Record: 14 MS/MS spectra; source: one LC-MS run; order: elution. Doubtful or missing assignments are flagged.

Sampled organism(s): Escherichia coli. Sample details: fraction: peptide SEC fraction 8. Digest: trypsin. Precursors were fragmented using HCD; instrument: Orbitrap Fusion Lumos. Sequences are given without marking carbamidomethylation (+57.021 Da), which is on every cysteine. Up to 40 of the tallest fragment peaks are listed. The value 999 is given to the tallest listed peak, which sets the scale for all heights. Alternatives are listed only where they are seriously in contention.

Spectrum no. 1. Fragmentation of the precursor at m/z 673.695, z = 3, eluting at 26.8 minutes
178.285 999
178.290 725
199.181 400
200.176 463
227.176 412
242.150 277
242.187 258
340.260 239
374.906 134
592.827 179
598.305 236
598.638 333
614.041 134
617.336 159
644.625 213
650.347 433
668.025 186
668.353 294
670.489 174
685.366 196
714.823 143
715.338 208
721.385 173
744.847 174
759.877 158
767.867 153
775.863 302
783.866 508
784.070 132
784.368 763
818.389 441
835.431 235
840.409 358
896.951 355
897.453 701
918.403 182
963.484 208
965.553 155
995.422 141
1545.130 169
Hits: no peptide assigned

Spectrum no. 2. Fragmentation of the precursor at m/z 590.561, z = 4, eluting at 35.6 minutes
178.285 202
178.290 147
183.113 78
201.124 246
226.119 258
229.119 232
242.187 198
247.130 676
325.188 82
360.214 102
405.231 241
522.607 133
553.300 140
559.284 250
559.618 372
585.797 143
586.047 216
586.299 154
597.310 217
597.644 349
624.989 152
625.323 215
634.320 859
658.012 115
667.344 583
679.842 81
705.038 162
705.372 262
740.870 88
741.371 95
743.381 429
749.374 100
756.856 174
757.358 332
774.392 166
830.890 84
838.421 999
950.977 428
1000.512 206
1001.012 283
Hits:
1. LKVYAGNE(me)HNHAAQQPQVLDI | 0.30
2. something else | 0.70
Explained peaks: {"226.119": "internal QP", "229.119": "y2-H2O", "242.187": "b2", "247.130": "y2", "325.188": "internal PQV", "360.214": "y3", "553.300": "internal PQVLD", "559.284": "b15+++", "559.618": "b15+++ 13C", "586.299": "p-NH3++++", "634.320": "b17+++", "667.344": "y12++", "705.038": "b19+++", "705.372": "b19+++ 13C", "743.381": "b20+++", "774.392": "b14++", "838.421": "b15++", "950.977": "b17++", "1000.512": "b18++", "1001.012": "b18++ 13C"}

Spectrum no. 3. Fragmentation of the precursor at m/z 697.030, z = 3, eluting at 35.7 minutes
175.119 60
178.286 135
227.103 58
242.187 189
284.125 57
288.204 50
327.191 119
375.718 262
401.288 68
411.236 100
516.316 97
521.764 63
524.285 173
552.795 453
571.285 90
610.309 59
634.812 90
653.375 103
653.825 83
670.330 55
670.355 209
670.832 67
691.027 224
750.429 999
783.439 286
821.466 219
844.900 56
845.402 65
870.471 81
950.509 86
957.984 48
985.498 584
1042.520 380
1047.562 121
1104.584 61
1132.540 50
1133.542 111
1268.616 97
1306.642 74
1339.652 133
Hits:
1. VE(me)RGDVISDGPEAPHDILR | 0.45
2. VER(me)GDVISDGPEAPHDILR | 0.25
3. VERGD(me)VISDGPEAPHDILR | 0.20
Localization is not certain.
Explained peaks (first sequence): {"175.119": "y1", "227.103": "internal PE", "284.125": "internal GPE", "288.204": "y2", "327.191": "y5++", "375.718": "y6++", "401.288": "y3", "411.236": "y7++", "516.316": "y4", "521.764": "b10++", "524.285": "y9++", "552.795": "y10++", "571.285": "b5", "610.309": "y11++", "634.812": "b12++", "653.375": "y5", "653.825": "y12++", "670.330": "b13++", "670.355": "b6", "670.832": "b13++ 13C", "691.027": "p-H2O+++", "750.429": "y6", "783.439": "b7", "821.466": "y7", "844.900": "b16++", "845.402": "b16++ 13C", "870.471": "b8", "950.509": "y8", "957.984": "b18++", "985.498": "b9", "1042.520": "b10", "1047.562": "y9", "1104.584": "y10", "1268.616": "b12", "1306.642": "y12", "1339.652": "b13"}

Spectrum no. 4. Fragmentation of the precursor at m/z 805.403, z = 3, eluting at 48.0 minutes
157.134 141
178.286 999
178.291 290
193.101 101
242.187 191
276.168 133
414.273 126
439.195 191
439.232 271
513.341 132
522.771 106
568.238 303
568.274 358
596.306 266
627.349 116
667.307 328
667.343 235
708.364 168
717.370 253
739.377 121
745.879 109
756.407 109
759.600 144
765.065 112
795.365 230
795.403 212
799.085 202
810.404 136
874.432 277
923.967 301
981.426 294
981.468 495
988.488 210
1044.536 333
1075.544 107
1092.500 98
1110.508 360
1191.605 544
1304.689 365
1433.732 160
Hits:
1. KATIVNAGSSDFLEGEQVEYSR(me) | 0.85
2. something else | 0.15
Bond coverage: 12 of 21
Explained peaks: {"276.168": "y2", "414.273": "b4", "439.232": "y3", "513.341": "b5", "522.771": "b11++", "568.274": "y4", "596.306": "b12++", "667.343": "y5", "708.364": "b14-H2O++", "717.370": "b14++", "745.879": "b15++", "795.403": "y6", "810.404": "b16++", "874.432": "b17++", "923.967": "b18++", "981.468": "y8", "988.488": "b19++", "1044.536": "b11", "1092.500": "y9-H2O", "1110.508": "y9", "1191.605": "b12", "1304.689": "b13", "1433.732": "b14"}

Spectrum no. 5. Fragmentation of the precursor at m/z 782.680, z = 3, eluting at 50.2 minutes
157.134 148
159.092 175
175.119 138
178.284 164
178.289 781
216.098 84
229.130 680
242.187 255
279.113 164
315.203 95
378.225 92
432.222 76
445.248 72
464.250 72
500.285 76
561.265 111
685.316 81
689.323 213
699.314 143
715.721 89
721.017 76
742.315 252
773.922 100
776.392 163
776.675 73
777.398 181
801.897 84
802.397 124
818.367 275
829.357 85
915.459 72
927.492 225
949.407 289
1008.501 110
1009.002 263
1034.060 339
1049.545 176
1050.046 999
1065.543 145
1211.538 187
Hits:
1. IGE(me)VHDGAATMDWMEQEQER | 0.20
2. IGEVHD(me)GAATMDWMEQEQER | 0.10
3. IGEVHDGAATMD(me)WMEQEQER | 0.10
4. something else | 0.60
Localization is not certain.
Explained peaks (first sequence): {"159.092": "W immonium", "175.119": "y1", "432.222": "y3", "561.265": "y4", "689.323": "y5", "699.314": "b13++", "776.675": "p-H2O+++", "818.367": "y6", "829.357": "b15++", "949.407": "y7", "1211.538": "b12"}

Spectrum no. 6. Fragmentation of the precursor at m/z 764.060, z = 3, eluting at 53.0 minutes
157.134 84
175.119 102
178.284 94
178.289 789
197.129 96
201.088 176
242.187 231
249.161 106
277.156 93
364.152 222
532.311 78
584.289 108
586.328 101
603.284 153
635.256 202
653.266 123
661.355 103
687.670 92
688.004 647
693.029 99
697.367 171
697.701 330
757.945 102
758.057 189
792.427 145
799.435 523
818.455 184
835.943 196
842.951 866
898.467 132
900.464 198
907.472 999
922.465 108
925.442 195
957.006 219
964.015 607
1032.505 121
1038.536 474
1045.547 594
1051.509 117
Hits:
1. AEYLESPTIDE(me)REQEVLVR | 0.10
2. AEYLESPTIDERE(me)QEVLVR | 0.10
3. AEYLESPTIDEREQE(me)VLVR | 0.10
4. AEYLESPTIDER(me)EQEVLVR | 0.05
5. something else | 0.65
Localization is not certain.
Explained peaks (first sequence): {"175.119": "y1", "201.088": "b2", "249.161": "internal YL-CO", "277.156": "internal YL", "364.152": "b3", "586.328": "y9++", "697.367": "y17+++", "697.701": "y17+++ 13C", "758.057": "p-H2O+++", "799.435": "y13++", "842.951": "y14++", "898.467": "y15-H2O++", "907.472": "y15++", "964.015": "y16++", "1045.547": "y17++"}

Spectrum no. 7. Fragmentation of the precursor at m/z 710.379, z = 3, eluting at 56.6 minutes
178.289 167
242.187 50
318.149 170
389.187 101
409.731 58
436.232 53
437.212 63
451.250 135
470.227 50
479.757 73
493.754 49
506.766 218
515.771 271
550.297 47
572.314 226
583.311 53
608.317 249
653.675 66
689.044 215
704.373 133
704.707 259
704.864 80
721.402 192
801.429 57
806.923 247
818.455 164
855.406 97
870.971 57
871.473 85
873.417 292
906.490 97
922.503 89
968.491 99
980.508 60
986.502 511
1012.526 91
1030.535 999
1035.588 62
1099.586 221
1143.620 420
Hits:
1. GLM(ox)AKPDGSIIET(-h2o)PITANFR | 0.75
2. GLM(ox)AKPDGSIIE(-h2o)TPITANFR | 0.15
Localization is not certain.
Explained peaks (first sequence): {"318.149": "b3", "389.187": "b4", "409.731": "y7++", "436.232": "y3", "437.212": "b9++", "451.250": "y8++", "470.227": "internal PDGSI", "493.754": "b10++", "506.766": "y9-H2O++", "515.771": "y9++", "550.297": "b11++", "572.314": "y10++", "583.311": "internal PDGSII", "608.317": "y5", "653.675": "y18+++", "689.044": "p-CH4SO+++", "704.373": "p-H2O+++", "704.707": "p-NH3+++", "704.864": "b14++", "721.402": "y6", "801.429": "y7-NH3", "806.923": "y15++", "818.455": "y7", "855.406": "b9-H2O", "870.971": "y16++", "871.473": "y16++ 13C", "873.417": "b9", "906.490": "y17++", "922.503": "b10-CH4SO", "968.491": "b10-H2O", "986.502": "b10", "1012.526": "y9-H2O", "1030.535": "y9", "1035.588": "b11-CH4SO", "1099.586": "b11", "1143.620": "y10"}

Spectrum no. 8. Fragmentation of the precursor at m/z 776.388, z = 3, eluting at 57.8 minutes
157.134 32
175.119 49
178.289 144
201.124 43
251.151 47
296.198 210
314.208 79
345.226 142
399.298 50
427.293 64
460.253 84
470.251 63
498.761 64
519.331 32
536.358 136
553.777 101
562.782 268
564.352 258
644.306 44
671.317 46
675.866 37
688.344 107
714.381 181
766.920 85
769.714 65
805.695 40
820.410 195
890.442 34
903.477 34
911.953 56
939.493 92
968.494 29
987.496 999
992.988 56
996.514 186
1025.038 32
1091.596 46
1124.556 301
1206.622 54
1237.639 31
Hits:
1. LFQNGQPVDGFQGPQPEEAIR | 0.90
Bond coverage: 5 of 20
Explained peaks: {"175.119": "y1", "470.251": "y8++", "498.761": "y9++", "644.306": "internal PVDGFQ", "671.317": "b6-NH3", "688.344": "b6", "714.381": "y6", "820.410": "y15++", "939.493": "y8", "996.514": "y9"}

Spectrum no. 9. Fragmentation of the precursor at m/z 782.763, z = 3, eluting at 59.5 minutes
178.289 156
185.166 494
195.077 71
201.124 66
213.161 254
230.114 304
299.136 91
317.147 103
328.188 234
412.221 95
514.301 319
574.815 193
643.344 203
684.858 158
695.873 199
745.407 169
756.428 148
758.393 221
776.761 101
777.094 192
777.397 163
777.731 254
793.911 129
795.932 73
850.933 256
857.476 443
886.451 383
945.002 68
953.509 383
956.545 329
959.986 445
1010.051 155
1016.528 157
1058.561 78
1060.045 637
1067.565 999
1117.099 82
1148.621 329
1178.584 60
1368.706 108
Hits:
1. LVDIEQVSST(-h2o)HAKVTLEPLER | 0.35
2. something else | 0.65
Explained peaks: {"185.166": "a2", "201.124": "internal VT", "213.161": "b2", "328.188": "b3", "514.301": "y4", "643.344": "y5", "695.873": "b13++", "745.407": "b14++", "756.428": "y6", "776.761": "p-H2O+++", "777.094": "p-NH3+++", "795.932": "b15++", "857.476": "y7", "945.002": "y17-NH3++", "953.509": "y17++", "956.545": "y8", "1010.051": "y18++", "1058.561": "y19-H2O++", "1067.565": "y19++", "1117.099": "y20++"}

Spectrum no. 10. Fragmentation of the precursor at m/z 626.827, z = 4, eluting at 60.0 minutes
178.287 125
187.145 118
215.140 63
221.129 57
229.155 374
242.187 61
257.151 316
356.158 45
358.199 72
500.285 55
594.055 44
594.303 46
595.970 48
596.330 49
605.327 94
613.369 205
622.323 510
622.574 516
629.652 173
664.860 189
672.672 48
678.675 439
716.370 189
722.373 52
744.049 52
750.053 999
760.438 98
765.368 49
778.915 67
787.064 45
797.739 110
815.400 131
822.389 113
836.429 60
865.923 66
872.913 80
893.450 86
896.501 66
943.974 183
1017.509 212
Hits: unassigned

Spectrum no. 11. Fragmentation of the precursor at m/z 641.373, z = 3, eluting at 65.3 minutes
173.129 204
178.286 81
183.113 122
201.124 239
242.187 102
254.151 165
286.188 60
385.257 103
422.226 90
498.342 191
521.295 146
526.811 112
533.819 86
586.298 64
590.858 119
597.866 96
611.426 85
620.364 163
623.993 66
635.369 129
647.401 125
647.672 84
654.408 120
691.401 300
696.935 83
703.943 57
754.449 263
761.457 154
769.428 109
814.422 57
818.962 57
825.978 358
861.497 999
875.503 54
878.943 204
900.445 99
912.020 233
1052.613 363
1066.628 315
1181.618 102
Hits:
1. VTAE(me)DVLKPGTADILVPR(me) | 0.50
2. VTAED(me)VLKPGTADILVPR(me) | 0.20
3. VTAEDVLK(me)PGTADILVPR(me) | 0.05
4. VTAEDVLKPGTAD(me)ILVPR(me) | 0.05
5. something else | 0.20
Localization is not certain.
Explained peaks (first sequence): {"173.129": "a2", "183.113": "b2-H2O", "201.124": "b2", "242.187": "internal LK", "254.151": "b3-H2O", "286.188": "y2", "385.257": "y3", "498.342": "y4", "526.811": "y10++", "590.858": "y11++", "611.426": "y5", "635.369": "p-H2O+++", "647.401": "y12++", "696.935": "y13++", "754.449": "y14++", "769.428": "b15++", "818.962": "b16++", "825.978": "y15++", "861.497": "y16++", "912.020": "y17++", "1052.613": "y10"}

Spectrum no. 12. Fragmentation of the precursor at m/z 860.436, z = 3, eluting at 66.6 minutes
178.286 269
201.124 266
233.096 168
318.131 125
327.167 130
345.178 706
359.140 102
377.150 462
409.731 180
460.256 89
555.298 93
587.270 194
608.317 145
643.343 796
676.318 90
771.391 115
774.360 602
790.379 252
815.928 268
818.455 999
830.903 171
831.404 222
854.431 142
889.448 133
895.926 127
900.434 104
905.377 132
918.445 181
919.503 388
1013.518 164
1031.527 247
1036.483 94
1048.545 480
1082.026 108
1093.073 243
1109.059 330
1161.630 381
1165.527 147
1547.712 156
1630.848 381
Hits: not identified

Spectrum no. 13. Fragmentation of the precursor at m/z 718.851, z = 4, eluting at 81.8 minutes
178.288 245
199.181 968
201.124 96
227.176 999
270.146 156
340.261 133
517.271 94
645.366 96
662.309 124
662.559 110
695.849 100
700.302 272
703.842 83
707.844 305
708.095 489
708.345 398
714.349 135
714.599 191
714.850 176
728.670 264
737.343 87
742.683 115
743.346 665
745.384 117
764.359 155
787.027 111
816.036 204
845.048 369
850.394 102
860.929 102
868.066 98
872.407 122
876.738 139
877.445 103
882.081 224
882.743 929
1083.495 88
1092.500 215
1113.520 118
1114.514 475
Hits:
1. ILLSSMPGCAVTEVEIDGVLHEYSTK with an aluminium ion in place of three protons (+23.958 Da); the site is not settled | 0.40
2. something else | 0.60
Explained peaks: {"199.181": "a2", "201.124": "internal LS", "227.176": "b2", "340.261": "b3", "517.271": "y9++", "645.366": "b6", "662.309": "y24++++", "662.559": "y24++++ 13C", "695.849": "y12++", "714.349": "p-H2O++++", "714.599": "p-NH3++++", "714.850": "p-NH3++++ 13C", "743.346": "y20+++", "745.384": "y13++", "764.359": "y6", "787.027": "y21+++", "816.036": "y22+++", "845.048": "y23+++", "872.407": "y15++", "877.445": "y7", "882.743": "y24+++", "1114.514": "y20++"}

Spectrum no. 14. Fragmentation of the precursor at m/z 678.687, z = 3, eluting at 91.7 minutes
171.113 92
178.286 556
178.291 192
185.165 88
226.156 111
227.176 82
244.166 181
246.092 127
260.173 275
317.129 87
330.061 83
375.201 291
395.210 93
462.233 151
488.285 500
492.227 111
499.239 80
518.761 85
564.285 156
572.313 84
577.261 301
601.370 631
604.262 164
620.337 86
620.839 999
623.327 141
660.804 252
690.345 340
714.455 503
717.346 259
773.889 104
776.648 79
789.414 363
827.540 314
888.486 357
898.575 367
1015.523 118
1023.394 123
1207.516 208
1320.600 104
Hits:
1. NMATGASTCELAILLIDAR(me) | 0.75
2. NMATGASTCELAILLID(me)AR | 0.10
Localization is not certain.
Explained peaks (first sequence): {"246.092": "b2", "260.173": "y2", "317.129": "b3", "375.201": "y3", "488.285": "y4", "601.370": "y5", "714.455": "y6", "827.540": "y7", "898.575": "y8", "1023.394": "b10", "1207.516": "b12", "1320.600": "b13"}